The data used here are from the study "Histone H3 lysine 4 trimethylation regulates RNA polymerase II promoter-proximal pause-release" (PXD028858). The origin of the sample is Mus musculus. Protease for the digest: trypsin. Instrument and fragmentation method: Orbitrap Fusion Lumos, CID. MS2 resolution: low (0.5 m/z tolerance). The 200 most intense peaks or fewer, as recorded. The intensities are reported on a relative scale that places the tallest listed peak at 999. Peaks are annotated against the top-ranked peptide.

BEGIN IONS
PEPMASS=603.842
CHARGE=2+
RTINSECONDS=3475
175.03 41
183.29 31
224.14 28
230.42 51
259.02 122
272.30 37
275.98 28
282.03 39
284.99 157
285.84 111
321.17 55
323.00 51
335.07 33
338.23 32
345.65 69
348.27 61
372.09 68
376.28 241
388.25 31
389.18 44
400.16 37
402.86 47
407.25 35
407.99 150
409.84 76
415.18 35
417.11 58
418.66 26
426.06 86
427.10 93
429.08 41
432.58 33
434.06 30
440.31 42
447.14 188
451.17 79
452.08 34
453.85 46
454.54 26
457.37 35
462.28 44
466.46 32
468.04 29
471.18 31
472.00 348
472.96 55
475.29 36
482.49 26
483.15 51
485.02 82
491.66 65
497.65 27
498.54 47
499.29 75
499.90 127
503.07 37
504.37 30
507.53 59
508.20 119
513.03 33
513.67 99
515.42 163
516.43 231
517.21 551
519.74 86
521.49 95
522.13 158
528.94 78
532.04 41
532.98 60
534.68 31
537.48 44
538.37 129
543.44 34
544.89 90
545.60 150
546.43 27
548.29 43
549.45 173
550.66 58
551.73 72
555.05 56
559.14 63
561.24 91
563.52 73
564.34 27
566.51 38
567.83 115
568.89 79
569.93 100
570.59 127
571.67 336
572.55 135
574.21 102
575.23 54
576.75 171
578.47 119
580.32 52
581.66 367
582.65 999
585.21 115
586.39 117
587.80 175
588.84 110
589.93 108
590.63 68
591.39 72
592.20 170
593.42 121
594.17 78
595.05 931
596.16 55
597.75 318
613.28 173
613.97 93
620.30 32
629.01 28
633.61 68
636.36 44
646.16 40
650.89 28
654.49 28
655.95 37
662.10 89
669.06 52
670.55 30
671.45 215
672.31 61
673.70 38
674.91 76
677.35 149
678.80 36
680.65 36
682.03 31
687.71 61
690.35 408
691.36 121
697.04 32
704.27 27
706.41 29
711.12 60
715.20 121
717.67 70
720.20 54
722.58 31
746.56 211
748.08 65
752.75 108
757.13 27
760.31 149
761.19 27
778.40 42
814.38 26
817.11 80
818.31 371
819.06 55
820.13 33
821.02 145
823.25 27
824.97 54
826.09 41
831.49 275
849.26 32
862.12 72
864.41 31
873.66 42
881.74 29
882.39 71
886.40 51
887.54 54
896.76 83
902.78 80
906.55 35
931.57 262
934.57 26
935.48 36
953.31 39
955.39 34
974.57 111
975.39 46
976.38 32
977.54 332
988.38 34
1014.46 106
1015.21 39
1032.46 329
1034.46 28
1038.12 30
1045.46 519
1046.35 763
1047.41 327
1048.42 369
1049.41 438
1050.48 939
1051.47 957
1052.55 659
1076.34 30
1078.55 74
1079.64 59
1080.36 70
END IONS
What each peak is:
ion	m/z
y1	175.03
y2-NH3 or y4++	259.02
a1	348.27
b1	376.28
y3	389.18
b2	447.14
y4	517.21
b3	561.24
precursor-H2O++	595.05
b4	690.35
b4 M+1	691.36
y6	760.31
y6 M+1	761.19
b5	818.31
y7	831.49
b6	931.57
b7-H2O	1014.46
b7	1032.46
Call: (+304.21)-AANEQLTR (confidence 99%)
PTMs: a TMTpro tag on the N-terminus
Calculated monoisotopic mass: 1205.6689 Da
Intensity explained: 19%
Bonds covered: 7 of 7
Protein match: MICOS complex subunit Mic19 (Chchd3, Q9CRB9)
Organism: Mus musculus
Neutral mass: 1205.669 Da
Peptide ends: one end was not made by the enzyme